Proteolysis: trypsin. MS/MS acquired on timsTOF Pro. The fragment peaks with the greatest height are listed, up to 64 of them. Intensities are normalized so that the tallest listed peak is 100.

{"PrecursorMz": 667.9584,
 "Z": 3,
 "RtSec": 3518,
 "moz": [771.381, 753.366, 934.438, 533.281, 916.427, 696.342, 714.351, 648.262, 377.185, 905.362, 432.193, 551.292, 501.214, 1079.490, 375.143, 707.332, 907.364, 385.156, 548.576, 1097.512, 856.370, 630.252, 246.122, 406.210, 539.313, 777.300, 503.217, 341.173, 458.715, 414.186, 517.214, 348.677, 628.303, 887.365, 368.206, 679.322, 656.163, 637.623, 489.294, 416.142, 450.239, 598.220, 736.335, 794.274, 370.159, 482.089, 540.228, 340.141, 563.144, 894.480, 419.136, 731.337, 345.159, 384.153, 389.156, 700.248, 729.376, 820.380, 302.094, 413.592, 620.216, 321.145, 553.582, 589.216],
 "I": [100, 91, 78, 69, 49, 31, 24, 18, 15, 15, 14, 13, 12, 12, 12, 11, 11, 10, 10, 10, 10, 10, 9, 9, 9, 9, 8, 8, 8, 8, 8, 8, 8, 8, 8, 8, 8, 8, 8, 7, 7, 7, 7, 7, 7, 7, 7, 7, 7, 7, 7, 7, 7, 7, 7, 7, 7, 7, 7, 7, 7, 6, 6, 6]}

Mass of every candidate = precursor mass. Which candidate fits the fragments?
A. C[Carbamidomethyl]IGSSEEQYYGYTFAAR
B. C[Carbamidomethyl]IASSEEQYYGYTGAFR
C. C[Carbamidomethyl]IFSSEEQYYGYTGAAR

B (C[Carbamidomethyl]IASSEEQYYGYTGAFR). The b and y ions that match come to 0 for A, 11 for B and 0 for C.

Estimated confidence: almost certain
What each peak is: 771.381 -> y7, 753.366 -> y7-H2O, 934.438 -> y8, 533.281 -> y5-H2O, 916.427 -> y8-H2O, 696.342 -> y6-H2O, 714.351 -> y6, 648.262 -> b6, 377.185 -> y7-H2O++, 905.362 -> b8, 432.193 -> b4, 551.292 -> y5, 501.214 -> b5-H2O, 1079.490 -> y9-H2O, 1097.512 -> y9, 856.370 -> y15-NH3++, 630.252 -> b6-H2O, 777.300 -> b7, 458.715 -> y8-H2O++, 414.186 -> b4-H2O, 348.677 -> y6-H2O++, 887.365 -> b8-H2O, 450.239 -> y4, 345.159 -> b3, 384.153 -> internal YYG